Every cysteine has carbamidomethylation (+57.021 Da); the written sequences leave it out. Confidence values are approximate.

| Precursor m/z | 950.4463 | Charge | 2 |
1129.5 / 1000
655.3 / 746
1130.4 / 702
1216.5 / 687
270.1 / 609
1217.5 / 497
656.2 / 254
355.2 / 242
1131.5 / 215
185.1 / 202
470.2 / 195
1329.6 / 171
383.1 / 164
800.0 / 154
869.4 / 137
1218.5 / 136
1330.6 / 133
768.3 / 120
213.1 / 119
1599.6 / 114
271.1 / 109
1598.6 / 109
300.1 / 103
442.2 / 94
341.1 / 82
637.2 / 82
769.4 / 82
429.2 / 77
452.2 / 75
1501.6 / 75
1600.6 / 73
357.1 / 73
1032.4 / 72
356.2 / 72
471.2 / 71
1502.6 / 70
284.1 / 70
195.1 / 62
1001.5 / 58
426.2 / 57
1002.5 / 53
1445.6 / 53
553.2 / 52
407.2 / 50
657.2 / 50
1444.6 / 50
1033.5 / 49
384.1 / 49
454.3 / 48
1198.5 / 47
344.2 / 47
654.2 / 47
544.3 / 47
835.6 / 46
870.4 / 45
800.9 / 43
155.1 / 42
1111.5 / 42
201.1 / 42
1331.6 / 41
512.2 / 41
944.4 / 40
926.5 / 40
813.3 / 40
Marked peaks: 185.1 y1+, 300.1 y2+, 429.2 y3+, 655.3 y5+, 768.3 y6+, 869.4 y7+, 1032.4 y8+, 1129.5 y9+, 1216.5 y10+, 1329.6 y11+, 1444.6 y12+, 1501.6 y13+, 1598.6 y14+, 800.0 y14++, 637.2 y5-H2O+, 1111.5 y9-H2O+, 1198.5 y10-H2O+, 213.1 b2-H2O+, 284.1 b3-H2O+, 553.2 b6-H2O+, 870.4 y7+ iso1, 1033.5 y8+ iso1, 1130.4 y9+ iso1, 1217.5 y10+ iso1, 1330.6 y11+ iso1, 1445.6 y12+ iso1, 1502.6 y13+ iso1, 1599.6 y14+ iso1
First choice: ETAPGDISPYTIPEEDR[+10.0083]
Probability correct: 99%
Modified residues: a heavy SILAC label on R17
Molecular formula: C75[13C]6H124N16[15N]4O32
Calculated mass: 1898.8773 Da
Error: +0.4 ppm
Matched intensity: 62%
Backbone bonds with an ion: 13 of 16
Order taken from the database: E1-A3, P13-E14

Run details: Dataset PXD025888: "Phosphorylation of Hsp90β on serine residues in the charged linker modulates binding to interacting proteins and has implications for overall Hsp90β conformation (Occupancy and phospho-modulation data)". Biological source: Homo sapiens. Instrument: Orbitrap Fusion. Expect fragment mass errors of up to 0.5 m/z.